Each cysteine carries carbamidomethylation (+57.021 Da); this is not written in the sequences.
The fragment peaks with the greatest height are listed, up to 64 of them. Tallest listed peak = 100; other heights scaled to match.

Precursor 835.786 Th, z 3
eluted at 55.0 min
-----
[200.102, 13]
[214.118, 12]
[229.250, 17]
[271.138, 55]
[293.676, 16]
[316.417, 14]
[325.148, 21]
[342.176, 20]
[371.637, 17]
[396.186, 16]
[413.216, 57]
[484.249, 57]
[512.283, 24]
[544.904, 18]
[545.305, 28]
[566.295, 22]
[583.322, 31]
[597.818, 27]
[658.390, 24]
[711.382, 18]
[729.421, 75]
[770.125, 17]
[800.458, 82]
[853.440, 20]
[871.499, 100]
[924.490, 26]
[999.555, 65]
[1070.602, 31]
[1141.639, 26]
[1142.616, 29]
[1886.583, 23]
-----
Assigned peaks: 545.305 y4; 658.390 y5 +L; 729.421 y6 +A; 800.458 y7 +A; 871.499 y8 +A; 999.555 y9 +Q; 1070.602 y10 +A; 1141.639 y11 +A; 271.138 b3 +AAQ; 342.176 b4 +A; 413.216 b5 +A; 484.249 b6 +A; 583.322 b7 +V; 711.382 b8 +Q; 853.440 b10 +AA; 924.490 b11 +A; 325.148 b4-NH3; 396.186 b5-NH3; 566.295 b7-NH3; 200.102 int AQ; 214.118 int AAA
Candidate: AAQAAAVQAAAAQAAVAAQAAALEQLR
Match probability: 99%
Other possibilities: -
Modified residues: none
Chemical formula: C106H181N35O35
Theoretical neutral mass: 2504.3459 Da
Neutral mass: 2504.336 Da
Residues whose order the peaks leave open: A1-Q3, A12-V16, E24-R27

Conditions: Material from Homo sapiens was analysed. The peptide ions were fragmented by HCD.